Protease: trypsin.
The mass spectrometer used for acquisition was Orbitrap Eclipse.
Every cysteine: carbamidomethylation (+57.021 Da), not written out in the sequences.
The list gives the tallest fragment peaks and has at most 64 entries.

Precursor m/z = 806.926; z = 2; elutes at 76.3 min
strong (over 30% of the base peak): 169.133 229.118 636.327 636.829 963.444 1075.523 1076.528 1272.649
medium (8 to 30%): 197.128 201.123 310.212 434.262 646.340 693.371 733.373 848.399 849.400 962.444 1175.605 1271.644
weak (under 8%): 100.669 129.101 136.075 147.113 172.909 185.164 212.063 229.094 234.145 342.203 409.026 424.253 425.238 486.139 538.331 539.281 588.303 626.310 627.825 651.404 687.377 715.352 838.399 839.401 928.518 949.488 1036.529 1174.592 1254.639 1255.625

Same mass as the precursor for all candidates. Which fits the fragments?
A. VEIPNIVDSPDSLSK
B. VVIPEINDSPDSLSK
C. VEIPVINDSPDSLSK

Answer: C
Looking at matched b and y ions, we get 11 for A, 10 for B and 15 for C.

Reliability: 99%
Peak annotations:
229.118  b2
169.133  PV-28 internal
1075.523  y10
636.327  y12(2+)
1271.644  y12
197.128  PV internal
201.123  a2
962.444  y9
733.373  y7
646.340  y6
310.212  IPV internal
849.400  y8 isotope
434.262  y4
848.399  y8
234.145  y2
949.488  b9-18
1174.592  y11
715.352  y7-18
626.310  PVINDS internal
342.203  b3
538.331  b5
539.281  PVIND internal
651.404  b6
147.113  y1
424.253  PVIN internal
129.101  y1-18